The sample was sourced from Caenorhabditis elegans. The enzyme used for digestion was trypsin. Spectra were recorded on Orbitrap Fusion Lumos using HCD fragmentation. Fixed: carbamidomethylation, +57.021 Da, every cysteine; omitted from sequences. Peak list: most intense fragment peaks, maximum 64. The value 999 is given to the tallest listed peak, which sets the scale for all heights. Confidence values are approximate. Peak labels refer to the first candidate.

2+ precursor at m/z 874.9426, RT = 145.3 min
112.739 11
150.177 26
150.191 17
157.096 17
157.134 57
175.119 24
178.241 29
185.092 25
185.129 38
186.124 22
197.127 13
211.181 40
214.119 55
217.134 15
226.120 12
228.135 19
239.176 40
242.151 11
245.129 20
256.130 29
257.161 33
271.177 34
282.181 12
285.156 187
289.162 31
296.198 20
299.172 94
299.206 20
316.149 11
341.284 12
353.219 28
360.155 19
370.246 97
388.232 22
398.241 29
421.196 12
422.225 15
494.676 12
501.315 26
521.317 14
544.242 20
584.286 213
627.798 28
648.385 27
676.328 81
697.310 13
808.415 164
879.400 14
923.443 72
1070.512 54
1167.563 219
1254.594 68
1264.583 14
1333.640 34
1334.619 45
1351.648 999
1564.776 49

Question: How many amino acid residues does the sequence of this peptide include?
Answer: Length: 16 residues.

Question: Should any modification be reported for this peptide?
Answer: No modifications to list.

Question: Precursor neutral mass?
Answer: Using (m/z − 1.00728) × 2, the mass is 1747.871 Da.

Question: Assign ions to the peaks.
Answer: 157.096 int GV; 157.134 a2; 175.119 y1; 185.092 int PS; 185.129 b2; 186.124 int VN-CO; 197.127 int VP; 214.119 int VN; 217.134 int PF-CO; 228.135 int IGG; 242.151 b3; 245.129 int PF; 271.177 a4; 289.162 y2; 299.172 b4; 360.155 int PFD; 370.246 a5; 388.232 y3; 398.241 b5; 501.315 y4; 544.242 int PSPFD; 584.286 y9(2+); 627.798 y10(2+); 648.385 y5; 676.328 y11(2+); 808.415 y6; 923.443 y7; 1070.512 y8; 1167.563 y9; 1254.594 y10; 1333.640 y11-H2O; 1334.619 y11-NH3; 1351.648 y11

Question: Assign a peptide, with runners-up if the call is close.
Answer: AIGGVPSPFDCFLVNR [confident]

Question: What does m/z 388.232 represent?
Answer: It is y3 at m/z 388.232: the last 3 residues (VNR), charge 1+.

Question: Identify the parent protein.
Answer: cystathionine gamma-lyase (cth-1, O45391), residues 233 to 248.

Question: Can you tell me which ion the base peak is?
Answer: The ion y11 accounts for m/z 1351.648: the last 11 residues (PSPFDCFLVNR), charge 1+.

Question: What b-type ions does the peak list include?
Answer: b2, b3, b4 and b5.